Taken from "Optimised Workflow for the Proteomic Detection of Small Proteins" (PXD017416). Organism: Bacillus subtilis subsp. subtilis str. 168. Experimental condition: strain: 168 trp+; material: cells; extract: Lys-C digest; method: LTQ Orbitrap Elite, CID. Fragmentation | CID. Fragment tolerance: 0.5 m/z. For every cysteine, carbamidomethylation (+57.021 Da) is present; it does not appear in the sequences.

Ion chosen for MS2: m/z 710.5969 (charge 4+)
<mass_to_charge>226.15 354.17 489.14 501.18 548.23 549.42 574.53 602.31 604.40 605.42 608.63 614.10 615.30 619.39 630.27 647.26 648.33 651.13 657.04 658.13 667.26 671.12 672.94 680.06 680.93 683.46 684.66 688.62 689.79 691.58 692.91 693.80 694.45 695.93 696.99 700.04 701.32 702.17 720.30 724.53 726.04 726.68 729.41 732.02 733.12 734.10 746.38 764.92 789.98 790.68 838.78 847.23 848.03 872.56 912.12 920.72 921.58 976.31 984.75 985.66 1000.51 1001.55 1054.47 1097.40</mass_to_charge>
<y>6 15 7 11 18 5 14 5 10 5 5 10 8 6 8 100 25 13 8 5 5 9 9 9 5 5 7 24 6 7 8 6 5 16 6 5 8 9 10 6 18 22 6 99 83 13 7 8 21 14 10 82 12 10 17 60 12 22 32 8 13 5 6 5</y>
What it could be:
1. (carb)-HGYFVPQQFNNPSNPEIHRQTTGK (0.35)
Observed mass: 2838.358 Da
Fragment annotation: 684.66 y12 2+, 789.98 y14 2+, 847.23 y15 2+, 920.72 y16 2+, 614.10 y16 3+, 984.75 y17 2+, 1097.40 y19 2+, 732.02 y19 3+, 764.92 y20 3+, 548.23 b4, 647.26 b5, 872.56 b7, 1000.51 b8, 574.53 b9 2+, 688.62 b11 2+, 549.42 b4 isotope, 648.33 b5 isotope, 1001.55 b8 isotope